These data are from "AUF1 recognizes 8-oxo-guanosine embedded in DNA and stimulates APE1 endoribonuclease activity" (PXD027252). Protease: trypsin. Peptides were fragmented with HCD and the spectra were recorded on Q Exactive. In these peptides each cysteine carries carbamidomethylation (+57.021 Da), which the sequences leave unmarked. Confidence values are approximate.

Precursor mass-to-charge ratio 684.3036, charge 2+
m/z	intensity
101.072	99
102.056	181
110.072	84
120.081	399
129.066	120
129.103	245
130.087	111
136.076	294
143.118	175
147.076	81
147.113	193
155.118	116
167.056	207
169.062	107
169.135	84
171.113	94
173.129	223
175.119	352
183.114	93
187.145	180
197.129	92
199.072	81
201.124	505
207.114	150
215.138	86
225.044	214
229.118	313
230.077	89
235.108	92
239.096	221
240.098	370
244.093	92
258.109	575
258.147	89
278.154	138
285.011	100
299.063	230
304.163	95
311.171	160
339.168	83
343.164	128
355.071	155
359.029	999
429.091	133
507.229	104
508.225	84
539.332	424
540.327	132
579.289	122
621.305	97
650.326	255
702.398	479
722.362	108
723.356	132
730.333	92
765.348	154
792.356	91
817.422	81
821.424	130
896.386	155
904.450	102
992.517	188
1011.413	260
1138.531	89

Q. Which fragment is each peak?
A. 175.119 y1 +R, 304.163 y2 +E, 579.289 y4 +FQ, 650.326 y5 +A, 765.348 y6 +D, 896.386 y7 +M, 1011.413 y8 +D, 244.093 b3 +EGG, 169.062 b2-H2O, 339.168 b4-H2O, 102.056 a1, 101.072 immonium Q, 120.081 immonium F

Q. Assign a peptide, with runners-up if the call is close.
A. EGGIDMDAFQER
Confidence in the match: secure
Other contenders: -

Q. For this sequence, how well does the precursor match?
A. Theoretical m/z 684.2984; mass error +7.5 ppm.

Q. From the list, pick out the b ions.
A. b3.

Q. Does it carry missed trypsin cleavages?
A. Zero missed sites.

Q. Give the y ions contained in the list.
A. y1, y2, y4, y5, y6, y7 and y8.